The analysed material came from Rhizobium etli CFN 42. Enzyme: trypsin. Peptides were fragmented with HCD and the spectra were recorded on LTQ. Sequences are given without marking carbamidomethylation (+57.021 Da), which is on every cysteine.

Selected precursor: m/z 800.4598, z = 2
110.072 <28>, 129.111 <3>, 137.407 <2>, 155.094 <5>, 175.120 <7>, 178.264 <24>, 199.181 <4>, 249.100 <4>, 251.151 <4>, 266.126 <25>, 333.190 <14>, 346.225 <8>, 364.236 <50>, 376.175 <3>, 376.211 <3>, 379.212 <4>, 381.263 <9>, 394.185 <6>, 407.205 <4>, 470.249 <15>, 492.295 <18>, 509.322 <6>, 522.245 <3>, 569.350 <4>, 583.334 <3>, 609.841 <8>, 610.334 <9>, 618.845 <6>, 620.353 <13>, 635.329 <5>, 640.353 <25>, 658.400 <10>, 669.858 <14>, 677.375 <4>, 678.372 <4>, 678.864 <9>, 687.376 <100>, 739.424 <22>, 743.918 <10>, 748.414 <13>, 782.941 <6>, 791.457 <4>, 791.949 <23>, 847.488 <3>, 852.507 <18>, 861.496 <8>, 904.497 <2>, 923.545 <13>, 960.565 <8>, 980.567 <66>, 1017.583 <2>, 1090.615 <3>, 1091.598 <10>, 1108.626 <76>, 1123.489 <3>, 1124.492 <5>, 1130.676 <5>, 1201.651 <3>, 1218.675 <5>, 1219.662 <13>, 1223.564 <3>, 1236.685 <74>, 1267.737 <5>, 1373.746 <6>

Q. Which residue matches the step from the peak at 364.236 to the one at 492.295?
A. Observed 128.059, residue mass 128.059, matched to glutamine (Q).

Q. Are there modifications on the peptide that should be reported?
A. Modifications to report: none.

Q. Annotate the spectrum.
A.
| m/z | ion |
|---|---|
| 175.120 | y1 +R |
| 333.190 | y3 +GT |
| 470.249 | y4 +H |
| 583.334 | y5 +L |
| 640.353 | y6 +G |
| 739.424 | y7 +V |
| 852.507 | y8 +I |
| 923.545 | y9 +A |
| 980.567 | y10 +G |
| 1108.626 | y11 +Q |
| 1236.685 | y12 +Q |
| 618.845 | y12^2 |
| 1373.746 | y13 +H |
| 687.376 | y13^2 |
| 743.918 | y14^2 +L |
| 364.236 | b3 +LLH |
| 492.295 | b4 +Q |
| 620.353 | b5 +Q |
| 677.375 | b6 +G |
| 748.414 | b7 +A |
| 861.496 | b8 +I |
| 960.565 | b9 +V |
| 1017.583 | b10 +G |
| 1130.676 | b11 +L |
| 1267.737 | b12 +H |
| 1090.615 | y11-H2O |
| 1091.598 | y11-NH3 |
| 1218.675 | y12-H2O |
| 1219.662 | y12-NH3 |
| 609.841 | y12-H2O^2 |
| 610.334 | y12-NH3^2 |
| 678.372 | y13-H2O^2 |
| 678.864 | y13-NH3^2 |
| 346.225 | b3-H2O |
| 199.181 | a2 |
| 791.457 | prec-H2O^2 |
| 791.949 | prec-NH3^2 |
| 251.151 | int(LH) |
| 266.126 | int(HQ) |
| 379.212 | int(LHQ) |
| 394.185 | int(HQQ) |
| 110.072 | imm. H |

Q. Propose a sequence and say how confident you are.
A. LLHQQGAIVGLHGTR (prob. 0.99)

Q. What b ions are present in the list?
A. b3, b4, b5, b6, b7, b8, b9, b10, b11 and b12.

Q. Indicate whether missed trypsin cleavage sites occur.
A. None were missed.

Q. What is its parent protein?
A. 3-oxoacyl-[acyl-carrier-protein] reductase (fabG2, Q2KA90), residues 25 to 39.

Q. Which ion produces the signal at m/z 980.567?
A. The peak at m/z 980.567 is assigned to y10, which represents the last 10 residues (GAIVGLHGTR), charge 1+.